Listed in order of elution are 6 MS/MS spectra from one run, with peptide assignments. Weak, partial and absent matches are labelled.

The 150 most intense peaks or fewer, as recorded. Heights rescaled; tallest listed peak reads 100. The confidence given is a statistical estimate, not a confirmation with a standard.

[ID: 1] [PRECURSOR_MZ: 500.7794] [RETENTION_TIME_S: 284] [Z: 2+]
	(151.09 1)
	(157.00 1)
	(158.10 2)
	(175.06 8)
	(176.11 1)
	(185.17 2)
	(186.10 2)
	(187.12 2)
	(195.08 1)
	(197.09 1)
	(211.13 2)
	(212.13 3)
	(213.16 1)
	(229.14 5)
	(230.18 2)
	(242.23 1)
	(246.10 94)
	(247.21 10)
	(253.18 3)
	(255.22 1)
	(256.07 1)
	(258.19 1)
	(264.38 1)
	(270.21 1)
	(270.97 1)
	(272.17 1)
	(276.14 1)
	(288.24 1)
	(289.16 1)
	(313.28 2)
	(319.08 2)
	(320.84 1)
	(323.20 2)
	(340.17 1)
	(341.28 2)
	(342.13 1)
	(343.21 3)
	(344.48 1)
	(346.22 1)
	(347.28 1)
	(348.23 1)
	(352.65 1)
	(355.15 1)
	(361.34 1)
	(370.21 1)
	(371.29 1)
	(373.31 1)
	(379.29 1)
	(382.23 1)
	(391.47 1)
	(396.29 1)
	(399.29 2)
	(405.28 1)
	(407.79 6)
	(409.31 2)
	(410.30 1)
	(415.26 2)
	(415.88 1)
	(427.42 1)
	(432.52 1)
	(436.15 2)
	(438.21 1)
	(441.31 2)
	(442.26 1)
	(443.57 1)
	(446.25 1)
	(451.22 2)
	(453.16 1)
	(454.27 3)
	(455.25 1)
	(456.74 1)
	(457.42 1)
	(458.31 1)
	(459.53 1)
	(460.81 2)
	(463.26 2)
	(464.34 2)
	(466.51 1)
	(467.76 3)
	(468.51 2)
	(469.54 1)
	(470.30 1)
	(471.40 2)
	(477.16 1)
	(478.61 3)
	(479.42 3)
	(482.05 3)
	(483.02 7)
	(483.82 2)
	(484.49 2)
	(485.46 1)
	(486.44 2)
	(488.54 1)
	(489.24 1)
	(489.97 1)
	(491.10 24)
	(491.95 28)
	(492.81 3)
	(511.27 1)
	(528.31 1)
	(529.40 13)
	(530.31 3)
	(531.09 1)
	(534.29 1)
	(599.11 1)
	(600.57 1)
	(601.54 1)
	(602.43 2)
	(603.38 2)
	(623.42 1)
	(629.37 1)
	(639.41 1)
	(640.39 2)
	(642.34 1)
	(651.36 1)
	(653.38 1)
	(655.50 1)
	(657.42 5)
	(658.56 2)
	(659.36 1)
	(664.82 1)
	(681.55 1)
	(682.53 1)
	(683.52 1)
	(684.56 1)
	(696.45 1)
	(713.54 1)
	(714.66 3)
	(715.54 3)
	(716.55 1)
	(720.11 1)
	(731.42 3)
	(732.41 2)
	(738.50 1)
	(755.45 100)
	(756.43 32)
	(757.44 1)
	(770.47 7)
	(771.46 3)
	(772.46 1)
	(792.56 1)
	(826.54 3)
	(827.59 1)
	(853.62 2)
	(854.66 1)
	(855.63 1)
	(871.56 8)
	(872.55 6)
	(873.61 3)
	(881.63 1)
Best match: LRELQDAR
Est. probability: 70%
Not ruled out: something unlisted (confidence 30%)
Ions assigned: [(175.06, "y1 +R"), (246.10, "y2 +A"), (602.43, "y5 +LQD"), (731.42, "y6 +E"), (399.29, "b3 +LRE"), (640.39, "b5 +LQ"), (755.45, "b6 +D"), (826.54, "b7 +A"), (158.10, "y1-NH3"), (229.14, "y2-NH3"), (343.21, "y3-H2O"), (253.18, "b2-NH3"), (491.95, "p-H2O++"), (732.41, "y6 iso1"), (756.43, "b6 iso1"), (827.59, "b7 iso1")]

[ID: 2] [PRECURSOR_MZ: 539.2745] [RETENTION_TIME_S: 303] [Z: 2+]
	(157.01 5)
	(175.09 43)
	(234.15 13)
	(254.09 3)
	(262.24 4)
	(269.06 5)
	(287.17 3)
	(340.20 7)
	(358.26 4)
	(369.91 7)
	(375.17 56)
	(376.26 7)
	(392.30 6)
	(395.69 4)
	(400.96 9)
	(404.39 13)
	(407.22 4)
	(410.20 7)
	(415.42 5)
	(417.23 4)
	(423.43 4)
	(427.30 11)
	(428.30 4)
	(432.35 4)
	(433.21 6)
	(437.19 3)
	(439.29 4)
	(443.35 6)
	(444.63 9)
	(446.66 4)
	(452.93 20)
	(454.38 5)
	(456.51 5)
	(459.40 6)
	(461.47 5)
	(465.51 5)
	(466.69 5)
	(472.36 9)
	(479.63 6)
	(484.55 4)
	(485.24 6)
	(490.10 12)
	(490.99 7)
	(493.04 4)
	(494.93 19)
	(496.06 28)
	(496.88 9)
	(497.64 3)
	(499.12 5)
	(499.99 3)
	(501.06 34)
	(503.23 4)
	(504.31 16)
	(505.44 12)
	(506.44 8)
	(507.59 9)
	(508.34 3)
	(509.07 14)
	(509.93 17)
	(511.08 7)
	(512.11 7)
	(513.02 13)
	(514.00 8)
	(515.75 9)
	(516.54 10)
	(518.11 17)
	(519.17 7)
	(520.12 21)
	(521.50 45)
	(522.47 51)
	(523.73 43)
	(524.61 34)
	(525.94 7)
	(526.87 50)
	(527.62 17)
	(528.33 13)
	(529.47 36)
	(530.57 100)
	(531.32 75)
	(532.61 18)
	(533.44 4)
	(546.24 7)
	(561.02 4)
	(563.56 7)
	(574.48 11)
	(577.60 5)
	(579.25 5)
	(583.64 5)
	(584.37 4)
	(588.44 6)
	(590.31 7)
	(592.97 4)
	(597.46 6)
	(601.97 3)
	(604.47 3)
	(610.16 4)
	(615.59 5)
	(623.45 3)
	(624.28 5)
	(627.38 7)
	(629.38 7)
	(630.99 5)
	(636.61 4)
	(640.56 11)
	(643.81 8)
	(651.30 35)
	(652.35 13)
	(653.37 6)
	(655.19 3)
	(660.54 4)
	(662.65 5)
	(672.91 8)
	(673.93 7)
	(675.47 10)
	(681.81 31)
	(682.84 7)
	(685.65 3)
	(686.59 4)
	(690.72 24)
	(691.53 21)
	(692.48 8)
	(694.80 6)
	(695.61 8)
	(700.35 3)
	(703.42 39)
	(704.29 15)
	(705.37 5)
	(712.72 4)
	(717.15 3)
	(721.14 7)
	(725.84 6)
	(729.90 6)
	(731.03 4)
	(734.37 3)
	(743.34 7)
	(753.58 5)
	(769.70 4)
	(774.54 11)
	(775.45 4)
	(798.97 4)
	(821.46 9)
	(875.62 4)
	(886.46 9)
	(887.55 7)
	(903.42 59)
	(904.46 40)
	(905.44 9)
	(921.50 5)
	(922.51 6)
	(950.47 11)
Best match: GVNRFEAER
Est. probability: 99%
Ions assigned: [(175.09, "y1 +R"), (375.17, "y3 +AE"), (504.31, "y4 +E"), (651.30, "y5 +F"), (404.39, "y6++ +R"), (921.50, "y7 +N"), (427.30, "b4"), (703.42, "b6 +FE"), (903.42, "b8 +AE"), (287.17, "y2-NH3"), (254.09, "b3-NH3"), (410.20, "b4-NH3"), (886.46, "b8-NH3"), (530.57, "p-H2O++"), (376.26, "y3 iso1"), (428.30, "b4 iso1"), (652.35, "y5 iso1"), (704.29, "b6 iso1"), (904.46, "b8 iso1")]

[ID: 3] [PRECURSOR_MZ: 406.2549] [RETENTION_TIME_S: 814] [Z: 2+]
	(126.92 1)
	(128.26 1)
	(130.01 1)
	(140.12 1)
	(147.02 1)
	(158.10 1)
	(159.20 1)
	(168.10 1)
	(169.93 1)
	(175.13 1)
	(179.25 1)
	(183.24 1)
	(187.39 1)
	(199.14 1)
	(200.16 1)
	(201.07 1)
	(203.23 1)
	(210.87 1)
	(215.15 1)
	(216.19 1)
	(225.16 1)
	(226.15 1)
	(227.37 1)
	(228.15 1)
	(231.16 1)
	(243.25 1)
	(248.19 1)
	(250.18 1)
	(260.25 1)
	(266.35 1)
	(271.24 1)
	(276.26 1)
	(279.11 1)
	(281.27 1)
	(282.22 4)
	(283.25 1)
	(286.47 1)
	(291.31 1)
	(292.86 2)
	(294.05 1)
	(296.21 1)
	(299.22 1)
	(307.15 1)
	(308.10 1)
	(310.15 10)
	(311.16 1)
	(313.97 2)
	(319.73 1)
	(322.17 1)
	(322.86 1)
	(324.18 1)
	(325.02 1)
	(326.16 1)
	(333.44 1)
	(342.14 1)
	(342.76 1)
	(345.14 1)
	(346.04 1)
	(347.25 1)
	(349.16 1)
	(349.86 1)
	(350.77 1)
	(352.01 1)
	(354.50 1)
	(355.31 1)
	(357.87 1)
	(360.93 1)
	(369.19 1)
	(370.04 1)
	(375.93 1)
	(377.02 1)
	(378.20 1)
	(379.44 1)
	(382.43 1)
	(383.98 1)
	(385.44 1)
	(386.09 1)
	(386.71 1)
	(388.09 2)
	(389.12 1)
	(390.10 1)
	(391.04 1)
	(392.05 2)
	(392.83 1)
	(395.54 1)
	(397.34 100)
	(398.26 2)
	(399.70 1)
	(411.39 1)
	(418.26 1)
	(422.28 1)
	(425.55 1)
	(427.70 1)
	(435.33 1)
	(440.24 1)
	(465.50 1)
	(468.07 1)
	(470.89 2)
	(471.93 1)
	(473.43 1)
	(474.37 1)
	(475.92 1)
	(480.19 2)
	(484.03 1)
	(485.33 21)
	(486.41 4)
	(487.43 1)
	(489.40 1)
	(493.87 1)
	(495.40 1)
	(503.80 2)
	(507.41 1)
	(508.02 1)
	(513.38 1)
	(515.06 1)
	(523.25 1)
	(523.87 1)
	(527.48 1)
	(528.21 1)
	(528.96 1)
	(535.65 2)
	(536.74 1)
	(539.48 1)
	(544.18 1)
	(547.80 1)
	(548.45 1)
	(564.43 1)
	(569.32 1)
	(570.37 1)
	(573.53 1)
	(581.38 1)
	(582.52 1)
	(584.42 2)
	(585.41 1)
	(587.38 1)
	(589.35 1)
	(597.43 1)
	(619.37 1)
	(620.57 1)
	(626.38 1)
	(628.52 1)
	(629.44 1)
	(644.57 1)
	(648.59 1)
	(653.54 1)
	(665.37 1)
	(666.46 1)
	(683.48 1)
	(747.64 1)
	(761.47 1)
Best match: QVVPQLK
Est. probability: 45%
Not ruled out: something unlisted (confidence 55%)
Ions assigned: [(485.33, "y4"), (584.42, "y5 +V"), (292.86, "y5++"), (310.15, "b3-NH3"), (397.34, "p-H2O++"), (486.41, "y4 iso1"), (585.41, "y5 iso1")]

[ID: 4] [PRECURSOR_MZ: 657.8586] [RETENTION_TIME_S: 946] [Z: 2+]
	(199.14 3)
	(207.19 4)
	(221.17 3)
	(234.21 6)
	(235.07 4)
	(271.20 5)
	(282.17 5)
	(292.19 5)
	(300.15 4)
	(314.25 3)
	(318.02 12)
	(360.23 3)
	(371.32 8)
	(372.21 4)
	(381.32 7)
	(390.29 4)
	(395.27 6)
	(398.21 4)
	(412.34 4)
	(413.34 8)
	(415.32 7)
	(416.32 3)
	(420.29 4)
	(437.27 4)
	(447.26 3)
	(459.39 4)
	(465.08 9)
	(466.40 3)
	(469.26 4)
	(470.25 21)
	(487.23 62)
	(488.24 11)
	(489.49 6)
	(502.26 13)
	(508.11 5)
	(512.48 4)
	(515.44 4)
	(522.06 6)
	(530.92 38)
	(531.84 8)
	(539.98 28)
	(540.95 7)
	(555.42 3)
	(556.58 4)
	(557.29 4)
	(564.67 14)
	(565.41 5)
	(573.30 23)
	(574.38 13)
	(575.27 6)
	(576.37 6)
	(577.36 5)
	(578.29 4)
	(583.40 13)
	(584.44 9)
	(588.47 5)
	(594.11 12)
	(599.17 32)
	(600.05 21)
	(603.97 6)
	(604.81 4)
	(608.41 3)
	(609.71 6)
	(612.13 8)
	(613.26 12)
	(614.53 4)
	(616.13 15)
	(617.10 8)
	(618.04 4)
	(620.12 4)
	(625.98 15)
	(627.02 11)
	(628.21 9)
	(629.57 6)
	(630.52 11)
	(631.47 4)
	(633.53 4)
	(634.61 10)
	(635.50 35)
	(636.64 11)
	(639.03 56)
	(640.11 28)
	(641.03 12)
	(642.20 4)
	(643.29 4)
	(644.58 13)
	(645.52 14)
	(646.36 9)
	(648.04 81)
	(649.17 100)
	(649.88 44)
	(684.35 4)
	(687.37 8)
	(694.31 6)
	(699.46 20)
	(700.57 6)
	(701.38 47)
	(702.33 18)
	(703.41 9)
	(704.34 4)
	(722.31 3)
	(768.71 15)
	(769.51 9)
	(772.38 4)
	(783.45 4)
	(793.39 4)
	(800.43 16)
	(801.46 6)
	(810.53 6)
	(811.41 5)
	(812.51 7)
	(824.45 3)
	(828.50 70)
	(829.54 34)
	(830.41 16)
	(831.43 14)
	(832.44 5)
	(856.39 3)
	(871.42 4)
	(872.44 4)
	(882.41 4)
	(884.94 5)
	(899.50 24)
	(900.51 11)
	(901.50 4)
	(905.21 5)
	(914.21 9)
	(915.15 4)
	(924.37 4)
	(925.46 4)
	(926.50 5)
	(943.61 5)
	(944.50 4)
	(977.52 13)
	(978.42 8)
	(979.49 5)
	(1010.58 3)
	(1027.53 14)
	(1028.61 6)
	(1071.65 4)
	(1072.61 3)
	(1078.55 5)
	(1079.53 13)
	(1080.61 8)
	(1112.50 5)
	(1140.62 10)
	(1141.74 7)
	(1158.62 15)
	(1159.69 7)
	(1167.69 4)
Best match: RSQDEALVQLR
Est. probability: 99%
Ions assigned: [(416.32, "y3 +QLR"), (699.46, "y6 +ALV"), (828.50, "y7 +E"), (943.61, "y8 +D"), (1071.65, "y9 +Q"), (1158.62, "y10 +S"), (487.23, "b4"), (616.13, "b5 +E"), (687.37, "b6 +A"), (800.43, "b7 +L"), (899.50, "b8 +V"), (1027.53, "b9 +Q"), (1140.62, "b10 +L"), (271.20, "y2-NH3"), (810.53, "y7-H2O"), (926.50, "y8-NH3"), (469.26, "b4-H2O"), (470.25, "b4-NH3"), (783.45, "b7-NH3"), (882.41, "b8-NH3"), (1010.58, "b9-NH3"), (649.17, "p-H2O++"), (488.24, "b4 iso1"), (700.57, "y6 iso1"), (801.46, "b7 iso1"), (829.54, "y7 iso1"), (900.51, "b8 iso1"), (944.50, "y8 iso1"), (1028.61, "b9 iso1"), (1072.61, "y9 iso1"), (1141.74, "b10 iso1"), (1159.69, "y10 iso1")]

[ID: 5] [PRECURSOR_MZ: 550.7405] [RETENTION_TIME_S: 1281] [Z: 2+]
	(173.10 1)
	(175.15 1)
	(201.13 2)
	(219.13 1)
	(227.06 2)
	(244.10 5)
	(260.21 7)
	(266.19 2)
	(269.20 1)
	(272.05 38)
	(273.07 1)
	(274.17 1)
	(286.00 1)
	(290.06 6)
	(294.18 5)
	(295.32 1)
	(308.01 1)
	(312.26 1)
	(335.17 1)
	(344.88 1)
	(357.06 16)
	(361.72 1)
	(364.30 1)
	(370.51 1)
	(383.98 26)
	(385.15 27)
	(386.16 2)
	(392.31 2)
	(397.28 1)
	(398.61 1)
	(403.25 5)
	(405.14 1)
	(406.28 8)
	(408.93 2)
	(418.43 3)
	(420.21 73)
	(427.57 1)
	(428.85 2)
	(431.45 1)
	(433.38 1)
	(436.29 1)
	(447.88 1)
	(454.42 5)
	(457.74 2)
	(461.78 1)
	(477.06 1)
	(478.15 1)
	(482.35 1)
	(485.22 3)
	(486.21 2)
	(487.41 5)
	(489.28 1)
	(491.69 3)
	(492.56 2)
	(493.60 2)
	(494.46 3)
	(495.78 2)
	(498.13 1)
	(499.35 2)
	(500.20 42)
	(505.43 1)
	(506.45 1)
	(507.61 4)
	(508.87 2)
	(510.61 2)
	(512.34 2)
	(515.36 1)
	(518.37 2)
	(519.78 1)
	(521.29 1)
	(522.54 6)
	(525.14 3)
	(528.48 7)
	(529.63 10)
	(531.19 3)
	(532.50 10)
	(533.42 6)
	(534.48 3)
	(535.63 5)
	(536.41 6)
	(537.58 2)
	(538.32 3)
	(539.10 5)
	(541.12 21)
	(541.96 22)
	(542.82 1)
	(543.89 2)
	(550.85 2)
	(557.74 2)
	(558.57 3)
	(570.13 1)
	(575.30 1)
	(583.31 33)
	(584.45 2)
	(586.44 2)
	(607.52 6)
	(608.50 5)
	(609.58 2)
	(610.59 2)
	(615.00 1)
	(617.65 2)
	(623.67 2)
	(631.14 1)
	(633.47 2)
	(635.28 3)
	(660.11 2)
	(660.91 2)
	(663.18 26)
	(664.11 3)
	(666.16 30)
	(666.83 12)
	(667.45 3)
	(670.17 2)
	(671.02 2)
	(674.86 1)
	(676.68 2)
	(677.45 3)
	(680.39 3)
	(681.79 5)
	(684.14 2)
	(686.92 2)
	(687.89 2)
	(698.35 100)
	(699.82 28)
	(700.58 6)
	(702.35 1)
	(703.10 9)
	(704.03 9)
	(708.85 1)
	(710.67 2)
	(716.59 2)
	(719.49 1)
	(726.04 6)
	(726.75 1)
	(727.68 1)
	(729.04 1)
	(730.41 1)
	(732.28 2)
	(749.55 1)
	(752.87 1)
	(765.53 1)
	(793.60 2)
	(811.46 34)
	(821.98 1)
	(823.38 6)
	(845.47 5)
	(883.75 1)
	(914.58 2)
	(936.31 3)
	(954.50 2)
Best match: EC(+57.02)IDYC(+57.02)LK
Est. probability: 98%
Ions assigned: [(260.21, "y2 +LK"), (420.21, "y3 +C(+57.02)"), (583.31, "y4 +Y"), (698.35, "y5 +D"), (811.46, "y6 +I"), (406.28, "y6++"), (290.06, "b2 +EC(+57.02)"), (680.39, "y5-H2O"), (272.05, "b2-H2O"), (385.15, "b3-H2O"), (500.20, "b4-H2O"), (663.18, "b5-H2O"), (823.38, "b6-H2O"), (936.31, "b7-H2O"), (541.96, "p-H2O++"), (584.45, "y4 iso1"), (664.11, "b5-H2O iso1")]

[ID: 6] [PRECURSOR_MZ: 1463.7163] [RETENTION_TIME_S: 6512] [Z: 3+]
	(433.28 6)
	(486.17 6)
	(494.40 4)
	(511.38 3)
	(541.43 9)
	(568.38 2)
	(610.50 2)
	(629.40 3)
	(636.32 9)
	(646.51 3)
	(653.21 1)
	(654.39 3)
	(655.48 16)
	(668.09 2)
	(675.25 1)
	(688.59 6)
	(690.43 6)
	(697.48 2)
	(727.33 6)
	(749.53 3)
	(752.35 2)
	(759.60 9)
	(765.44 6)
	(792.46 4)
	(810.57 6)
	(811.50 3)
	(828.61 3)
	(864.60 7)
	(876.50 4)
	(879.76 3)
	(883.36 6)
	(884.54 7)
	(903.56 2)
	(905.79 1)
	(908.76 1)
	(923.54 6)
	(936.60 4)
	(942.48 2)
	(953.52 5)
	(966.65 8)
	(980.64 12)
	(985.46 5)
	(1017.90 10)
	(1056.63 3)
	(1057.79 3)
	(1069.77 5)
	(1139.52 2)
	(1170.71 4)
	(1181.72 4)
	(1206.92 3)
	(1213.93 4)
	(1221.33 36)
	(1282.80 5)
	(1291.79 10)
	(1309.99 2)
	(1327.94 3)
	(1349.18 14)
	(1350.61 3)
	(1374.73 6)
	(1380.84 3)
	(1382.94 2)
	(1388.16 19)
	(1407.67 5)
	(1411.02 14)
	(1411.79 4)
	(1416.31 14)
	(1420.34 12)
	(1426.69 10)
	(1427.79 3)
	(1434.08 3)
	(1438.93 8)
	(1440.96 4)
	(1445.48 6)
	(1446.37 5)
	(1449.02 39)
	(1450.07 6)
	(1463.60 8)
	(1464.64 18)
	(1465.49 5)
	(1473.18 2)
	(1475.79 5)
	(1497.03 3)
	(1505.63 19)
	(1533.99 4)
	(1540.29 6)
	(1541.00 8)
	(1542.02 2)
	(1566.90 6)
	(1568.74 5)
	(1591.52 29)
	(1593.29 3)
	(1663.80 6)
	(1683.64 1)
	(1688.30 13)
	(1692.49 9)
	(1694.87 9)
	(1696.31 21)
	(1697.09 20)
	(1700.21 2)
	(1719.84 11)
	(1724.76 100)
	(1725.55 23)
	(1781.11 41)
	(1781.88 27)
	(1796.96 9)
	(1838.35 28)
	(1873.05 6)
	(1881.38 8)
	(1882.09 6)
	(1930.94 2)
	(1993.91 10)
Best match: unidentified

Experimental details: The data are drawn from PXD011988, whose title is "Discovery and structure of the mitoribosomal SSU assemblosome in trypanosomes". The biological source of the sample is Trypanosoma brucei brucei TREU927. Experimental condition: strain: TREU927; material: affinity-purified mitoribosomal small subunit assembly intermediate. Protein digestion was performed with trypsin. MS used: LTQ Orbitrap Elite. MS2 resolution: low (0.5 m/z tolerance).